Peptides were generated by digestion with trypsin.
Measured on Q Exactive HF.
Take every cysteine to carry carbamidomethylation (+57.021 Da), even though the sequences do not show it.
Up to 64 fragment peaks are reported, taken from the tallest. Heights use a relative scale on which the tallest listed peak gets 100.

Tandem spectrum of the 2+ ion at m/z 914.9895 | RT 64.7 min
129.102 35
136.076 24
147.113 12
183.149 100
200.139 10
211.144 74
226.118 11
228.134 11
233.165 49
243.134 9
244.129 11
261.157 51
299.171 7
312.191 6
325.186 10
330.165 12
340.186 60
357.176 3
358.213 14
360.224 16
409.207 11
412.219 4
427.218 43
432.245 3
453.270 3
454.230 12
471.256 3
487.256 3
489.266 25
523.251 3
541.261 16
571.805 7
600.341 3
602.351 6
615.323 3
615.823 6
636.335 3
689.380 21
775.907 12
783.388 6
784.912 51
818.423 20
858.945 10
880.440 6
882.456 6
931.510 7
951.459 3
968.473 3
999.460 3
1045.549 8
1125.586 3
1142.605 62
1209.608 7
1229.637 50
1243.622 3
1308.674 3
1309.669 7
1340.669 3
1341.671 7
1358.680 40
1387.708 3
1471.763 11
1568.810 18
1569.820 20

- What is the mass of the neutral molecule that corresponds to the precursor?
  Subtract 1.00728 from the m/z and multiply the result by 2: 1827.964 Da.

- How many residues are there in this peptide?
  Number of residues: 16.

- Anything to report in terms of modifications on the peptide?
  No, none to report.

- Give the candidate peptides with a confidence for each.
  IFPIESPNIESIEVNK (0.99)

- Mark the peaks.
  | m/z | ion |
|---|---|
| 183.149 | internal PI-CO |
| 211.144 | internal PI |
| 1142.605 | y10 |
| 340.186 | internal PIE |
| 784.912 | y14 2+ |
| 261.157 | b2 |
| 1229.637 | y11 |
| 233.165 | a2 |
| 427.218 | internal PIES |
| 1358.680 | y12 |
| 129.102 | y1-H2O |
| 489.266 | y4 |
| 689.380 | y6 |
| 818.423 | y7 |
| 1569.820 | b14 M+1 |
| 1568.810 | b14 |
| 360.224 | y3 |
| 541.261 | internal PNIES |
| 358.213 | b3 |
| 454.230 | internal PNIE |
| 775.907 | y14-H2O 2+ |
| 147.113 | y1 |
| 330.165 | internal IES |
| 244.129 | y2-NH3 |
| 228.134 | internal NI |
| 1471.763 | y13 |
| 325.186 | internal PNI |
| 200.139 | internal NI-CO |
| 243.134 | internal IE |
| 1045.549 | y9 |
| 1209.608 | b11-H2O |
| 571.805 | y10 2+ |
| 931.510 | y8 |
| 602.351 | y5 |
| 412.219 | internal SPNI |
| 615.323 | y11 2+ |
| 357.176 | internal NIE |
| 1125.586 | y10-NH3 |
| 487.256 | internal FPIE |
| 600.341 | b5 |
| 1340.669 | y12-H2O |
| 471.256 | y4-H2O |